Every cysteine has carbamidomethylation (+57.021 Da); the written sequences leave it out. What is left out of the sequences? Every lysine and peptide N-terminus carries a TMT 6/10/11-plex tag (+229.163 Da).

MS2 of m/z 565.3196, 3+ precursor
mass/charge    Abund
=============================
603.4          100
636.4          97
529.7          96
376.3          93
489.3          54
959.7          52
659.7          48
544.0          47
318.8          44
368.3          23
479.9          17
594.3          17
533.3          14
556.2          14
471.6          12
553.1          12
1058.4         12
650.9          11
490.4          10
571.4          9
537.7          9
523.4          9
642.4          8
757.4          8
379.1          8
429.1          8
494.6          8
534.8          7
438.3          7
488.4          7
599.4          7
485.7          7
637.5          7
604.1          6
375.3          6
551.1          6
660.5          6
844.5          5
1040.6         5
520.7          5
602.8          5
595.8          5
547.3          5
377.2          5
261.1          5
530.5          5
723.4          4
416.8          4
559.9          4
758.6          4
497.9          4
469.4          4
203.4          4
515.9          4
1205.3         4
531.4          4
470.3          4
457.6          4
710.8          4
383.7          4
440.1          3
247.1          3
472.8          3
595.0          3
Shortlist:
1. EIVADSDVM[Oxidation]LK, 0.99
Chemical formula: C68[13C]8H130N14[15N]2O24S | Monoisotopic mass: 1692.9374 Da | Share of listed intensity explained: 71% | Cleavages seen: 8 of 10 | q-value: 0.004 | Measured neutral mass: 1692.937 Da | Residues the ladder does not order: E1-V3
Labelled peaks:
  318.8 y3 2+
  368.3 y4 2+
  376.3 y1
  377.2 y1 isotope
  379.1 b5 2+
  469.4 y6 2+
  489.3 y2
  490.4 y2 isotope
  529.7 b8 2+
  571.4 b3
  594.3 b9-H2O 2+
  603.4 b9 2+
  636.4 y3
  637.5 y3 isotope
  642.4 b4
  650.9 b10-H2O 2+
  659.7 b10 2+
  757.4 b5
  758.6 b5 isotope
  844.5 b6
  959.7 b7
  1040.6 b8-H2O
  1058.4 b8

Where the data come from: Species listed for the study: Homo sapiens and Mus musculus. Sample details: material: sorted blood reticulocytes; method: TMT multiplexed, SPS-MS3 with FAIMS; fraction: BPRP fraction 12. The digesting enzyme was trypsin. MS/MS fragmentation: CID. The fragment scans are low resolution (about ±0.5 m/z).